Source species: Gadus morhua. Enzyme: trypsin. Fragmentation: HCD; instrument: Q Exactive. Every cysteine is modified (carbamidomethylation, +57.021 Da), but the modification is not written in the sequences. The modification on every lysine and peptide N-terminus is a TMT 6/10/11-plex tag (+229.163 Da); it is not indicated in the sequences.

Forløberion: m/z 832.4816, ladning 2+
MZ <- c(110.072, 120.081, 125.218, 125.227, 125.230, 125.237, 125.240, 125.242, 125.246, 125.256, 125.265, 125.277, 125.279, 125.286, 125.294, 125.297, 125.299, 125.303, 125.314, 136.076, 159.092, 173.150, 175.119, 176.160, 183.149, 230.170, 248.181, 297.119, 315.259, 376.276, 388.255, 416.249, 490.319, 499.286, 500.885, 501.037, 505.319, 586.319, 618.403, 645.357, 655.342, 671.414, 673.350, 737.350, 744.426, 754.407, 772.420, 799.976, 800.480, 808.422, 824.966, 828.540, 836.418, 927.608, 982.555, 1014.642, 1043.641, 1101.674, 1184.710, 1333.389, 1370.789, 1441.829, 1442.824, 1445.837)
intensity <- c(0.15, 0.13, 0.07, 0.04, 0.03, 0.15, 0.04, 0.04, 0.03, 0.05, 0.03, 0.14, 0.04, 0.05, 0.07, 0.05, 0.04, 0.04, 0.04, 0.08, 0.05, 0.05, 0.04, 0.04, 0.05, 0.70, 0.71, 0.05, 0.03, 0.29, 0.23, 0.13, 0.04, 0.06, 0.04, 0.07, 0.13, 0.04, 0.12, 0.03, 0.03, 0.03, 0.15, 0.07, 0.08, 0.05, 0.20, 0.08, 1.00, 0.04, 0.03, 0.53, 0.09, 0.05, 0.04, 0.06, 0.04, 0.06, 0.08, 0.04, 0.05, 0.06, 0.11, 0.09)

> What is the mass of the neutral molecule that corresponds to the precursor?
A neutral mass of 1662.949 Da follows from (m/z − 1.00728) × 2.

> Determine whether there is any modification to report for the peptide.
Yes; oxidation on M2.

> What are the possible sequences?
  WM[+15.9949]SSVPILEK: 99%

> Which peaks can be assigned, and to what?
imm. W: 159.092
intact tag: 230.170
y1: 376.276
a1: 388.255
b1: 416.249
b2-CH4SO: 499.286
y2: 505.319
b3-CH4SO: 586.319
y3: 618.403
b4-CH4SO: 673.350
b4: 737.350
b5-CH4SO: 772.420
precursor-CH4SO++: 800.480
a5: 808.422
y5: 828.540
b5: 836.418
y6: 927.608
b7-CH4SO: 982.555
y7: 1014.642
y8: 1101.674
y9-CH4SO: 1184.710